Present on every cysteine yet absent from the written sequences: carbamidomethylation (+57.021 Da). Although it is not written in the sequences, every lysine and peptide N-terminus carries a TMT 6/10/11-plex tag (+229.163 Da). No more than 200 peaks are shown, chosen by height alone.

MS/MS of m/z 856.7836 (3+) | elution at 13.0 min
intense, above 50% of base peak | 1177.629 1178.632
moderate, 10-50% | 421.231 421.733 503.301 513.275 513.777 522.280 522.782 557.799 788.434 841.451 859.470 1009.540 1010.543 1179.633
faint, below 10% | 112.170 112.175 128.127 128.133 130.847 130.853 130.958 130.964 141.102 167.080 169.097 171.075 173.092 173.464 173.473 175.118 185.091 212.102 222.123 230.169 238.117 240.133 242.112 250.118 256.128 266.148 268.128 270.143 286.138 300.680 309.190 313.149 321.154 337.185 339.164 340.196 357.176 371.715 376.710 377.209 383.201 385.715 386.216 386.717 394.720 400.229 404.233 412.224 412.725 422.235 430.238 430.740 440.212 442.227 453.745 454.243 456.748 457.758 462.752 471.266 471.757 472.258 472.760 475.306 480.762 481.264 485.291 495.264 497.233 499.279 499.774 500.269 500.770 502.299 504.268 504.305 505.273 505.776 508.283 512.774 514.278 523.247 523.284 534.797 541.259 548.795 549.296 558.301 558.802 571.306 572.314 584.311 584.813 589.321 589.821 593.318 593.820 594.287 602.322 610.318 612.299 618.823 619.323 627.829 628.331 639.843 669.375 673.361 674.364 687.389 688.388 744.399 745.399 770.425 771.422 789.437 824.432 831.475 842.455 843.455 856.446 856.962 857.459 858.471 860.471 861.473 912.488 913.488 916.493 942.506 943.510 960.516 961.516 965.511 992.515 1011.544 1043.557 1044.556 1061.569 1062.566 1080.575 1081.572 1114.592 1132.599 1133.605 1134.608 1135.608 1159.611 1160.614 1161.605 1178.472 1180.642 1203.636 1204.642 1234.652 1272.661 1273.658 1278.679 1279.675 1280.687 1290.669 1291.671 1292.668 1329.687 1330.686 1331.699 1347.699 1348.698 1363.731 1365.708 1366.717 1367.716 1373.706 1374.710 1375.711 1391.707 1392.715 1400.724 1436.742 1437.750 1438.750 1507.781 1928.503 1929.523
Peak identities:
y(1)	175.118
y(4)	400.229
y(5)	471.266
y(6)	572.314
y(7)	673.361
y(7)++	337.185
y(8)	744.399
y(9)	841.451
y(9)++	421.231
y(10)	912.488
y(10)++	456.748
y(11)	1009.540
y(11)++	505.273
y(12)	1080.575
y(13)	1177.629
y(13)++	589.321
y(14)	1278.679
y(14)++	639.843
y(15)	1365.708
y(16)	1436.742
y(17)	1507.781
b(2)	404.233
b(3)	503.301
b(5)	687.389
b(6)	788.434
b(7)	859.470
b(8)	960.516
b(9)	1061.569
b(10)	1132.599
b(11)	1203.636
b(12)	1290.669
b(13)	1391.707
y(4)-NH3	383.201
y(9)-H2O++	412.224
y(11)-NH3	992.515
y(13)-H2O	1159.611
y(15)-H2O	1347.699
b(3)-H2O	485.291
b(5)-H2O	669.375
b(6)-H2O	770.425
b(8)-H2O	942.506
b(9)-H2O	1043.557
b(10)-H2O	1114.592
b(12)-H2O	1272.661
b(13)-H2O	1373.706
a(3)	475.306
a(7)	831.475
a(13)	1363.731
internal PA-CO	141.102
internal PS-H2O	167.080
internal PA	169.097
internal TA	173.092
internal PS	185.091
internal APA	240.133
internal PAP	266.148
internal PST-H2O	268.128
internal TPA	270.143
internal PST	286.138
internal PSTA	357.176
internal PATTA	442.227
tag ion	230.169
reporter ion	128.127
reporter ion	128.133
y(9)-H2O++ iso1	412.725
y(9)++ iso1	421.733
y(9)++ iso2	422.235
b(3) iso1	504.305
y(11)++ iso1	505.776
y(13)++ iso1	589.821
y(7) iso1	674.364
b(5) iso1	688.388
y(8) iso1	745.399
b(6)-H2O iso1	771.422
b(6) iso1	789.437
y(9) iso1	842.455
y(9) iso2	843.455
b(7) iso1	860.471
b(7) iso2	861.473
y(10) iso1	913.488
b(8)-H2O iso1	943.510
b(8) iso1	961.516
y(11) iso1	1010.543
y(11) iso2	1011.544
b(9)-H2O iso1	1044.556
b(9) iso1	1062.566
y(12) iso1	1081.572
b(10) iso1	1133.605
b(10) iso2	1134.608
b(10) iso3	1135.608
y(13) iso1	1178.632
y(13) iso2	1179.633
y(13) iso3	1180.642
b(11) iso1	1204.642
b(12)-H2O iso1	1273.658
y(14) iso1	1279.675
y(14) iso2	1280.687
b(12) iso1	1291.671
b(12) iso2	1292.668
y(15)-H2O iso1	1348.698
y(15) iso1	1366.717
y(15) iso2	1367.716
b(13)-H2O iso1	1374.710
b(13)-H2O iso2	1375.711
b(13) iso1	1392.715
y(16) iso1	1437.750
y(16) iso2	1438.750
Proposed peptides:
1. SSVPSTATTAASTPAPAPATTAPAGR	99%
Elemental formula: C106[13C]4H183N30[15N]O39 | Calculated monoisotopic mass: 2567.3394 Da | Backbone bonds with an ion: 21 of 25 | From protein: Uncharacterized protein (CTHT_0009840, G0S0F5) | Measured neutral mass: 2567.329 Da | Order not shown by the fragments: S1-S2, P4-S5, P23-G25

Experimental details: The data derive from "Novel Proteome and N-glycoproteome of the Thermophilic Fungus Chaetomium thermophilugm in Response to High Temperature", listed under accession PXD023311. Sample source (organism): Thermochaetoides thermophila. Proteins were cut into peptides with trypsin. These are HCD spectra acquired on Q Exactive Plus.